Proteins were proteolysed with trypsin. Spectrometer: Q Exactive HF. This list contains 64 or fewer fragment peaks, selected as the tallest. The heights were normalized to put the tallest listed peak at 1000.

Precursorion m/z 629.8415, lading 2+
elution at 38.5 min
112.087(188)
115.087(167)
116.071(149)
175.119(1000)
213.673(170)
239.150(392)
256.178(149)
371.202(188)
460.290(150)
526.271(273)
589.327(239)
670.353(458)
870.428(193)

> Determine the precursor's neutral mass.
Subtract 1.00728 from the m/z and multiply the result by 2: 1257.668 Da.

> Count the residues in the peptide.
It has 11 residues.

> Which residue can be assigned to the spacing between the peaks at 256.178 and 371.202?
It works out to 115.024, which fits aspartate (D) (residue mass 115.027).

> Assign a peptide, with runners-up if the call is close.
  VRDALDEAITR: 99%

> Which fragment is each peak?
ion	m/z
imm R-NH3	112.087
y1	175.119
b2-NH3	239.150
b2	256.178
b3	371.202
y4	460.290
y5	589.327
b6	670.353
b8	870.428

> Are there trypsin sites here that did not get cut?
Yes; the enzyme missed 1, after R2.

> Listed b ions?
b2, b3, b6 and b8.

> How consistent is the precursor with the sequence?
That is an error of +0.6 ppm, since the calculated m/z is 629.8411.